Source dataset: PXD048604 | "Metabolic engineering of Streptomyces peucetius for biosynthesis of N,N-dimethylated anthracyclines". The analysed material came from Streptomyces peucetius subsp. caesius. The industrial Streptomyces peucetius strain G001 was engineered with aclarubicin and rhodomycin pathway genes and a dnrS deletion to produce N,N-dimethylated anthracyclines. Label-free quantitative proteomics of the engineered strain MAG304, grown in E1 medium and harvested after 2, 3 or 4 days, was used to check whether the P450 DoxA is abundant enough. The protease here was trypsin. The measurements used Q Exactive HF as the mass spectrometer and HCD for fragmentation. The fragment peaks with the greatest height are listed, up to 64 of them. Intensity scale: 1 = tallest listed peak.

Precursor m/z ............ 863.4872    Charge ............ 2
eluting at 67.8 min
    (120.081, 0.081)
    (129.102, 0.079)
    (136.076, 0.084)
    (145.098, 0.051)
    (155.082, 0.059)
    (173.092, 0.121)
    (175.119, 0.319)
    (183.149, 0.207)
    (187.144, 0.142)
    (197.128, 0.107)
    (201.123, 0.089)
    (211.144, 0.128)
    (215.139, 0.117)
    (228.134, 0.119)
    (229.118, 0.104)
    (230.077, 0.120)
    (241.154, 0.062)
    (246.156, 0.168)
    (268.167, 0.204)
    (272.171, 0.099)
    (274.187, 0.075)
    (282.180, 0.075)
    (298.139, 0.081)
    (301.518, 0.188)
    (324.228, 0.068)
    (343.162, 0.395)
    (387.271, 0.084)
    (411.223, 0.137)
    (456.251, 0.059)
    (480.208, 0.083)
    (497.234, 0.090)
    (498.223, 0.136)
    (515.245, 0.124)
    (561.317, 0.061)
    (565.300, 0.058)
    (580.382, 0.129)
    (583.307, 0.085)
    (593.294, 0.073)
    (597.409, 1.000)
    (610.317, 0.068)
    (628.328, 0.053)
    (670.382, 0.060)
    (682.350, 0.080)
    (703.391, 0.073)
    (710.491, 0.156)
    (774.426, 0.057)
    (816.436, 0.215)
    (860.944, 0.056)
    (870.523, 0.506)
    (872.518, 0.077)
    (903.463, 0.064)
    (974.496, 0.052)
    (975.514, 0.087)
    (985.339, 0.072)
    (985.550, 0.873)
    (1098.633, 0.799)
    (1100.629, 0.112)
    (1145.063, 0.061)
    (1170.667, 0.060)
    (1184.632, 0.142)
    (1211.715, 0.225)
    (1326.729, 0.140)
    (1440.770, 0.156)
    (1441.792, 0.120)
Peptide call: ATLNDLLDC[Carbamidomethyl]IPLLVR
Probability correct: 99%
Other possibilities: none found
Chemical formula: C76H132N20O23S | Calculated mass: 1724.9495 Da | Backbone bonds with an ion: 10 of 14 | Measured neutral mass: 1724.960 Da | Residues whose order the peaks leave open: A1-T2, L3-D5, P11-L12
Assignments:
| m/z | ion |
|---|---|
| 175.12 | y(1) |
| 274.19 | y(2) |
| 387.27 | y(3) |
| 597.41 | y(5) |
| 710.49 | y(6) |
| 870.52 | y(7) |
| 985.55 | y(8) |
| 1098.63 | y(9) |
| 1211.72 | y(10) |
| 173.09 | b(2) |
| 515.25 | b(5) |
| 628.33 | b(6) |
| 580.38 | y(5)-NH3 |
| 155.08 | b(2)-H2O |
| 268.17 | b(3)-H2O |
| 497.23 | b(5)-H2O |
| 498.22 | b(5)-NH3 |
| 610.32 | b(6)-H2O |
| 145.10 | a(2) |
| 183.15 | internal-IP-CO |
| 201.12 | internal-DL-CO |
| 211.14 | internal-IP |
| 228.13 | internal-LN |
| 229.12 | internal-DL |
| 230.08 | internal-ND |
| 324.23 | internal-IPL |
| 343.16 | internal-LND |
Likely co-fragmented peptide: TLDQLQEELTVMPIAEAAAAAFPR, charge 3, m/z 862.45; its peaks: b(2) 215.14, y(2) 272.17, y(5) 561.32, y(7) 703.39, y(8) 774.43, y(9) 903.46